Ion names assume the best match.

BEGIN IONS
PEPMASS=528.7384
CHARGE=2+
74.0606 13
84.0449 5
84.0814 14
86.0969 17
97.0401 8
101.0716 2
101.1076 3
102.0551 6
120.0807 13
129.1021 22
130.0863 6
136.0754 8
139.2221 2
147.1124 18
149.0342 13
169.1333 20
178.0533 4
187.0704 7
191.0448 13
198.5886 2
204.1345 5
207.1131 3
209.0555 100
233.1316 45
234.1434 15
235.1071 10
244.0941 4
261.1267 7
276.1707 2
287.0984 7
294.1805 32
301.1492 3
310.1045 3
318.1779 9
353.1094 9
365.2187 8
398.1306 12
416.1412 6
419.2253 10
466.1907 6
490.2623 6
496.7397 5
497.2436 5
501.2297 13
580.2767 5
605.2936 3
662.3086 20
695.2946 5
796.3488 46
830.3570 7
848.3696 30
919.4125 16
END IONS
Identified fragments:
| m/z | ion |
|---|---|
| 74.06 | immonium T |
| 84.08 | immonium K-NH3 |
| 86.10 | immonium L/I |
| 101.11 | immonium K |
| 129.10 | y1-H2O |
| 130.09 | y1-NH3 |
| 147.11 | y1 |
| 233.13 | a2 |
| 234.14 | y2 |
| 261.13 | b2 |
| 496.74 | p-CH4SO(2+) |
| 497.24 | p-CH4SO(2+) isotope |
| 580.28 | y5 |
| 695.29 | y6 |
| 796.35 | y7 |
Shortlist:
* M[Oxidation]ITDC[Carbamidomethyl]SVSK, probability 99%
PTMs: oxidation on M1 and carbamidomethylation on C5
Intensity explained: 35%

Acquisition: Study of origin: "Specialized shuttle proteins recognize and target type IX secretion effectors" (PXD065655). The sample under study is from Flavobacterium johnsoniae. Sample details: strain: CJ1827 (streptomycin-resistant derivative of ATCC 17061); material: cell lysate; medium: Casitone Yeast Extract (CYE); extract: anti-GFP co-immunoprecipitation after DSSO cross-linking. Digested with trypsin. The instrument used was Q Exactive Plus. Multiply charged fragments may be listed at their singly charged m/z, since the data were charge-deconvoluted.